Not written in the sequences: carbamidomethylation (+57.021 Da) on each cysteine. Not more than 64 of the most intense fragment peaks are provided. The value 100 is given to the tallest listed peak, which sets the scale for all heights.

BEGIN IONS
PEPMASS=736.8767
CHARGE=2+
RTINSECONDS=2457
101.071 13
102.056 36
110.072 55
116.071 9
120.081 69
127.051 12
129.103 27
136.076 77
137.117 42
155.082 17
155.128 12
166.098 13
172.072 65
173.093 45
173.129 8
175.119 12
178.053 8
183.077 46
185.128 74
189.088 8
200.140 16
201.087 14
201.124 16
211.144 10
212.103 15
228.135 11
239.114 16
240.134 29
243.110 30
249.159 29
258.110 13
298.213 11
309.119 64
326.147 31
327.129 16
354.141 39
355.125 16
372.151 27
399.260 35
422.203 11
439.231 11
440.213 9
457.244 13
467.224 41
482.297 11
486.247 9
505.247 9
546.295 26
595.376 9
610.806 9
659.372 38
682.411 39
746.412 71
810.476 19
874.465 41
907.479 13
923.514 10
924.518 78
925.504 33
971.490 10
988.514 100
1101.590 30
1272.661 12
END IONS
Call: EAGNINQSLM(ox)TLR(+10)
Estimated confidence: 0.99
Molecular formula: C53[13C]6H103N15[15N]4O22S
Calculated monoisotopic mass: 1471.7328 Da
Mass error: +4.1 ppm
Matched intensity: 60%
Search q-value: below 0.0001
From protein: Kinesin-like protein KIF23 (KIF23, Q02241)
Measured neutral mass: 1471.739 Da
Order not fixed by the main ion series: E1-A2
Explained peaks: 101.071 Imm-Q, 102.056 a1, 172.072 int(GN), 173.093 a2, 173.129 int(SL-CO), 183.077 b2-H2O, 185.128 y1, 200.140 int(NI-CO), 201.087 b2, 201.124 int(SL), 228.135 int(NI), 243.110 int(NQ), 258.110 b3, 298.213 y2, 354.141 b4-H2O, 355.125 b4-NH3, 372.151 b4, 399.260 y3, 467.224 b5-H2O, 482.297 y4-CH4SO, 486.247 y8-NH3(2+), 546.295 y4, 659.372 y5, 682.411 y6-CH4SO, 746.412 y6, 810.476 y7-CH4SO, 874.465 y7, 924.518 y8-CH4SO, 971.490 y8-NH3, 988.514 y8, 1101.590 y9, 1272.661 y11

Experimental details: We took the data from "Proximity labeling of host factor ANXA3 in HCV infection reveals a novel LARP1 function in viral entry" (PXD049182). The study looks for host proteins near annexin A3 (ANXA3) in hepatitis C virus-infected hepatoma cells, using BioID2 proximity labeling with SILAC quantification. ANXA3-BioID2 or BioID2-only cells, HCV-infected or uninfected, were biotin-labeled. Conditions of this sample: organism: Homo sapiens; hepatitis C virus; strain: Huh7.5; material: cell lysate streptavidin pull-down; extract: biotinylated proteins, streptavidin enrichment, in-gel trypsin digest. The sample was digested using trypsin. Instrument used: Q Exactive. Fragmentation used: HCD.